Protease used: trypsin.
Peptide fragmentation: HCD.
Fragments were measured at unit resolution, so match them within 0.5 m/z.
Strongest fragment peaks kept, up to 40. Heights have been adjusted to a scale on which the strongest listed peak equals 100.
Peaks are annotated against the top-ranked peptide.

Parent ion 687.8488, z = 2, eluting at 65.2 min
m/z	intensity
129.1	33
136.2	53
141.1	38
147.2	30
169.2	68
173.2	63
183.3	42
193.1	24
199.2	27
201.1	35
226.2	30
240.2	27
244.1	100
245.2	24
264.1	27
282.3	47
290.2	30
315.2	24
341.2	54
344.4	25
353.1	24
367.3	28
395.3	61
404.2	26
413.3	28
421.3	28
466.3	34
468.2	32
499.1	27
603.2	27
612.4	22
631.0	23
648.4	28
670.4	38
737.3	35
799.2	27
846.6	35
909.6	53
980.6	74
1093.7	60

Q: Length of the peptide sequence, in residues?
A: The peptide has 13 residues.

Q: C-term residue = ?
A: Lysine (K).

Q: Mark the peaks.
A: 147.2 = y1+ +K | 244.1 = y2+ +P | 909.6 = y8+ | 980.6 = y9+ +A | 1093.7 = y10+ +L | 169.2 = b2+ +AP | 282.3 = b3+ +L | 395.3 = b4+ +L | 466.3 = b5+ +A | 129.1 = y1-H2O+ | 226.2 = y2-H2O+ | 315.2 = y6-H2O++ | 264.1 = b3-H2O+ | 141.1 = a2+ | 367.3 = a4+

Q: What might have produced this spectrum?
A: APLLAFDSSNDPK [confident]

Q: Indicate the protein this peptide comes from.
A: Extracellular nuclease, putative (DR_B0067, Q9RZQ3), residues 151 to 163.

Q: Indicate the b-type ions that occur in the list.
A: b2, b3, b4 and b5.

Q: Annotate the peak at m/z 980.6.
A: m/z 980.6 is y9+: the last 9 residues (AFDSSNDPK), charge 1+.